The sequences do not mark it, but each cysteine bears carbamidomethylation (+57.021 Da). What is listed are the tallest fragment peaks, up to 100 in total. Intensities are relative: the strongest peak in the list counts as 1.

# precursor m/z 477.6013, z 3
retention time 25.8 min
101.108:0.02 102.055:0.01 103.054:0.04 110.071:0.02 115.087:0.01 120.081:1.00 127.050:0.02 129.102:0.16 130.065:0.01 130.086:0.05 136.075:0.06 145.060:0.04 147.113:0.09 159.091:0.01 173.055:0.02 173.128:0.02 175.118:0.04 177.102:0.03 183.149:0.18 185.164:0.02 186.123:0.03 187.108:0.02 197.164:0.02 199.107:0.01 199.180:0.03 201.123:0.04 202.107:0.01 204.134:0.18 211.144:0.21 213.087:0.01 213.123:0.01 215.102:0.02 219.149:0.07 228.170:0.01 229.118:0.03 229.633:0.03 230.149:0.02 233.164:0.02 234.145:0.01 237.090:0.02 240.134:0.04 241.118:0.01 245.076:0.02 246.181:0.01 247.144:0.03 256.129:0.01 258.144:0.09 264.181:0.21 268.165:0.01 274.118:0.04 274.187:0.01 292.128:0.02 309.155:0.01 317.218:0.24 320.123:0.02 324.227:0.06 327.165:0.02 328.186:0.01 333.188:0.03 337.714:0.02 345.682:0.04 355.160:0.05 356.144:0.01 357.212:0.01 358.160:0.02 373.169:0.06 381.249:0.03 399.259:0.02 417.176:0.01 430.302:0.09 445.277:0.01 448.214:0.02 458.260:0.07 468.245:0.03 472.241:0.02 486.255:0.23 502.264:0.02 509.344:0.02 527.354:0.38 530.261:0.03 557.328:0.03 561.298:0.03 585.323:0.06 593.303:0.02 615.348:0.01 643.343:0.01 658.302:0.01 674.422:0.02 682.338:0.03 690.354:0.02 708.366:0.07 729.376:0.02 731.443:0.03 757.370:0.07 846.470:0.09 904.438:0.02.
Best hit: KEDIVN[Deamidated]GFPLLGK (prob. 99%)
PTMs: deamidation on N6
Elemental formula: C66H107N15O20
Monoisotopic mass: 1429.7817 Da
Error: +0.3 ppm
Protein's organism: Coprothermobacter proteolyticus
Order taken from the database: K1-E2
Labelled peaks: {"101.11": "a_1", "102.06": "E immonium", "120.08": "F immonium", "129.10": "y_1-H2O", "130.09": "y_1-NH3", "145.06": "internal N[Deamidated]G-CO", "147.11": "y_1", "173.06": "internal N[Deamidated]G", "183.15": "internal PL-CO", "186.12": "y_2-H2O", "187.11": "y_2-NH3", "201.12": "internal DI-CO", "204.13": "y_2", "211.14": "internal PL", "215.10": "internal VN[Deamidated]", "229.12": "internal DI", "230.15": "a_2", "240.13": "b_2-H2O", "241.12": "b_2-NH3", "245.08": "internal ED", "258.14": "b_2", "264.18": "y_5²⁺", "317.22": "y_3", "320.12": "internal N[Deamidated]GF", "324.23": "internal PLL", "328.19": "internal DIV", "337.71": "y_6²⁺", "355.16": "b_3-H2O", "356.14": "b_3-NH3", "358.16": "internal EDI", "373.17": "b_3", "381.25": "internal PLLG", "417.18": "internal N[Deamidated]GFP", "430.30": "y_4", "458.26": "a_4", "468.25": "b_4-H2O", "486.26": "b_4", "527.35": "y_5", "557.33": "a_5", "585.32": "b_5", "674.42": "y_6", "682.34": "b_6-H2O", "729.38": "a_7", "731.44": "y_7", "757.37": "b_7", "846.47": "y_8", "904.44": "b_8"}

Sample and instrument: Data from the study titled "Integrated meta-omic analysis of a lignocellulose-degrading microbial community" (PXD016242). Conditions of this sample: organism: SEM1b microbial consortium (Ruminiclostridium thermocellum, Coprothermobacter proteolyticus, Methanothermobacter thermautotrophicus and others); material: cells from culture; medium: spruce cellulose medium; time: 18 h. Cleavage enzyme: trypsin. Precursors were fragmented using HCD; instrument: Q Exactive.